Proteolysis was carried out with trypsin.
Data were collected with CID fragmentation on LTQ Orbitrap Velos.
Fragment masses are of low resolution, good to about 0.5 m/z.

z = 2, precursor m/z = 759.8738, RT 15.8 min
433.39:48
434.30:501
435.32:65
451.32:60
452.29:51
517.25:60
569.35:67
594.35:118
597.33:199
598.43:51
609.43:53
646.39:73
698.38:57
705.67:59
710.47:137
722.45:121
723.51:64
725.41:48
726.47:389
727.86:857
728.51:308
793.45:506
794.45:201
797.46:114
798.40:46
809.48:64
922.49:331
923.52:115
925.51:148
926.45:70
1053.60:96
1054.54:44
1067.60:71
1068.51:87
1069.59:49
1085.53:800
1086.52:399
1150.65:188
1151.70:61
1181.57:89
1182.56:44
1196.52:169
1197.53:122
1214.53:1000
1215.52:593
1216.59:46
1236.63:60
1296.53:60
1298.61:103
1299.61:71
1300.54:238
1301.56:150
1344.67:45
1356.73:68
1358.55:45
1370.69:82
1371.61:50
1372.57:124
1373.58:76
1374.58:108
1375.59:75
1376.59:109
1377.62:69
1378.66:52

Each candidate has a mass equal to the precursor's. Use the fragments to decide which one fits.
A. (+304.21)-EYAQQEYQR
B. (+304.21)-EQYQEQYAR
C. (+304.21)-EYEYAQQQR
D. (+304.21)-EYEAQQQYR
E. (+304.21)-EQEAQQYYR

D, sequence (+304.21)-EYEAQQQYR.

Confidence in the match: very strong
Identified fragments:
* 434.30 = b1
* 435.32 = b1 isotope
* 569.35 = a2
* 594.35 = y4
* 597.33 = b2
* 598.43 = b2 isotope
* 698.38 = a3
* 722.45 = y5
* 723.51 = y5 isotope
* 726.47 = b3
* 793.45 = y6
* 794.45 = y6 isotope
* 797.46 = b4
* 798.40 = b4 isotope
* 922.49 = y7
* 923.52 = y7 isotope
* 925.51 = b5
* 926.45 = b5 isotope
* 1053.60 = b6
* 1054.54 = b6 isotope
* 1067.60 = y8-H2O
* 1068.51 = y8-NH3
* 1069.59 = y8-NH3 isotope
* 1085.53 = y8
* 1086.52 = y8 isotope
* 1181.57 = b7
* 1182.56 = b7 isotope
* 1344.67 = b8